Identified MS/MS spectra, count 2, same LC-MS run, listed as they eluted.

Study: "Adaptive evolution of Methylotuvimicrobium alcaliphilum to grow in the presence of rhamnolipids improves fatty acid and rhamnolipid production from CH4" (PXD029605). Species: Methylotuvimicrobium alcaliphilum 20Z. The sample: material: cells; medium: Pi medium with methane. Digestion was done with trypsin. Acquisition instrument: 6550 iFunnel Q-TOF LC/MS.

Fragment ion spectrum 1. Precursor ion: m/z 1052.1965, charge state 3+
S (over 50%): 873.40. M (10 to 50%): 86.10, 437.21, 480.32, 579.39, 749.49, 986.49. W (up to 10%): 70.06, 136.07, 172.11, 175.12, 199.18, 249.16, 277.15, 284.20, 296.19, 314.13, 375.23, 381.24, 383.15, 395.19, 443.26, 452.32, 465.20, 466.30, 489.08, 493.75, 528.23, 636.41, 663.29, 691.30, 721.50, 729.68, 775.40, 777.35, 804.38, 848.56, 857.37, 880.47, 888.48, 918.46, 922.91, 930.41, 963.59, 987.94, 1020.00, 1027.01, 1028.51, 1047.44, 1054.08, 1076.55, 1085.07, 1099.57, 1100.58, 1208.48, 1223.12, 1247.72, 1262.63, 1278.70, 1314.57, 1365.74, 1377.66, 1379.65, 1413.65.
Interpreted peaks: 70.06 -> P immonium | 86.10 -> L/I immonium | 136.07 -> Y immonium | 175.12 -> y1 | 284.20 -> b3 | 375.23 -> y3 | 381.24 -> b4 | 437.21 -> y8^2+ | 452.32 -> a5 | 465.20 -> int. SVDY | 466.30 -> int. PVVGI | 480.32 -> b5 | 493.75 -> y9^2+ | 528.23 -> int. PESVD | 579.39 -> b6 | 636.41 -> b7 | 721.50 -> a8 | 749.49 -> b8 | 848.56 -> b9 | 873.40 -> y8 | 963.59 -> b10 | 986.49 -> y9 | 1099.57 -> y10 | 1100.58 -> y10 isotope | 1262.63 -> y11 | 1278.70 -> b13 | 1365.74 -> b14 | 1377.66 -> y12
Proposed peptide: LGIPVVGIVDSNNSPESVDYIIPGNDDSIR
Probability correct: 0.99
Other possibilities: none found
Theoretical neutral mass: 3153.5830 Da
Residues whose order the peaks leave open: L1-I3, S11-N13, P15-V18, P23-D27, S28-I29

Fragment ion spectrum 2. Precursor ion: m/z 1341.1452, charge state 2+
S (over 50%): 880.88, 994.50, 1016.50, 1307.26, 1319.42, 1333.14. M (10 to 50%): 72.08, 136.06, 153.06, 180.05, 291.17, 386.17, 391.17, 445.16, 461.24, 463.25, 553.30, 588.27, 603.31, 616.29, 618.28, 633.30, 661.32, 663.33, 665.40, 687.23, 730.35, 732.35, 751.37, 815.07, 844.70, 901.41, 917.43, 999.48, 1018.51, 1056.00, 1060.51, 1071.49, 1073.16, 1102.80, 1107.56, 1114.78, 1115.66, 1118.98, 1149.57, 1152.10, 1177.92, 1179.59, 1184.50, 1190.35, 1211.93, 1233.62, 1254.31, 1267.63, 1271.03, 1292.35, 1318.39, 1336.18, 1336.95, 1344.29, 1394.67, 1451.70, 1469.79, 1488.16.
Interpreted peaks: 72.08 -> V immonium | 291.17 -> y3 | 461.24 -> int. VFDV | 463.25 -> y5 | 661.32 -> b6 | 663.33 -> y7 | 732.35 -> b7 | 917.43 -> b9 | 994.50 -> y10 | 999.48 -> b10-NH3 | 1016.50 -> b10 | 1060.51 -> y22^2+ | 1107.56 -> y11 | 1394.67 -> y14 | 1451.70 -> y15
Proposed peptide: AEVFDVANAVVDGTDAIMLSAETASGK
Probability correct: 0.90
Other possibilities: none found
Theoretical neutral mass: 2680.2902 Da
Residues whose order the peaks leave open: A1-D5, N8-A9, V11-D12, T14-A16, M18-S20, A21-E22, T23-A24, S25-K27